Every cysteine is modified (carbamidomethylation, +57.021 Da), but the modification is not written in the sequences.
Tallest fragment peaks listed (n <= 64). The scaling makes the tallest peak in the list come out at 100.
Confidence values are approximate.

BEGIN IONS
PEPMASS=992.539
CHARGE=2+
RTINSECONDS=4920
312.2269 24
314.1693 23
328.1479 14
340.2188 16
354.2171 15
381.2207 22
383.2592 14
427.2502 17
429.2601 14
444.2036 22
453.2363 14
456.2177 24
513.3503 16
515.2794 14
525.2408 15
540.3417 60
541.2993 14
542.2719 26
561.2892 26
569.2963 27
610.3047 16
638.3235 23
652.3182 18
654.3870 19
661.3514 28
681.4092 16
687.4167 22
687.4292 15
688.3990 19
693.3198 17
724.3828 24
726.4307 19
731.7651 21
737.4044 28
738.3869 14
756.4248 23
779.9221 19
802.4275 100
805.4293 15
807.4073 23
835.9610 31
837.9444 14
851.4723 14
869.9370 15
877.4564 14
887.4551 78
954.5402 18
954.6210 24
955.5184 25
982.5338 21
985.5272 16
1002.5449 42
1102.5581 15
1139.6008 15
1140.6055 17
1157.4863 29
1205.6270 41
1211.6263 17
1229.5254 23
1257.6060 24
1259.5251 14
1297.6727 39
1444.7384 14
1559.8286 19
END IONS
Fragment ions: 802.4275 y7 | 1002.5449 y9 | 1139.6008 y10 | 1297.6727 y12 | 1444.7384 y13 | 835.9610 y15 2+ | 314.1693 b3 | 427.2502 b4 | 540.3417 b5 | 687.4167 b6 | 982.5338 b9 | 985.5272 y9-NH3 | 756.4248 b7-H2O | 954.5402 a9 | 312.2269 internal-VVI | 1140.6055 y10 M+1
Best hit: DVVILFSAHSLPMSVVNR (90%)
Modified residues: none
Formula: C89H146N24O25S
Share of listed intensity explained: 33%
Observed mass: 1983.063 Da
Termini: one end was not made by the enzyme
Order taken from the database: D1-V3, S7-A8, S10-L11, P12-R18

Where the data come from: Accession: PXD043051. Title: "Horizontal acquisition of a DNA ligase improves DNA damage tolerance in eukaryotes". Sampled organism(s): Adineta vaga. Experimental condition: material: whole animal soluble protein extract. The sample was digested using trypsin. Spectra were acquired on timsTOF Pro.